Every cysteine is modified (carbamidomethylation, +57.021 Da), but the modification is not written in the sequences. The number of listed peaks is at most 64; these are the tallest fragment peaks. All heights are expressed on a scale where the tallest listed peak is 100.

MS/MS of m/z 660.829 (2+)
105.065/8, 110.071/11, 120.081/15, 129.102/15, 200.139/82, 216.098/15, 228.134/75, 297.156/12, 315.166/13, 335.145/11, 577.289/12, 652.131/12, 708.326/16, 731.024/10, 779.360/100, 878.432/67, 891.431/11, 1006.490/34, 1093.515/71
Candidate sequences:
1) NLSQVAMK[GG]CR | very strong, 99%
Calculated mass: 1319.6438 Da
Intensity explained: 86%
Bond coverage: 7 of 9
Protein: Diamine acetyltransferase 1 (Sat1, P48026)
Protein positions: 112-121
Ion assignments: 335.145 = y2; 577.289 = y3; 708.326 = y4; 779.360 = y5; 878.432 = y6; 1006.490 = y7; 1093.515 = y8; 228.134 = b2; 315.166 = b3; 297.156 = b3-H2O; 200.139 = a2; 216.098 = int. SQ

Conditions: Sample from Mus musculus. Sample conditions: material: macrophages; treatment: lipopolysaccharide; extract: K-ε-GG ubiquitin remnant peptide enrichment. Proteolytic enzyme: trypsin. MS2 spectra: HCD, acquired on Q Exactive.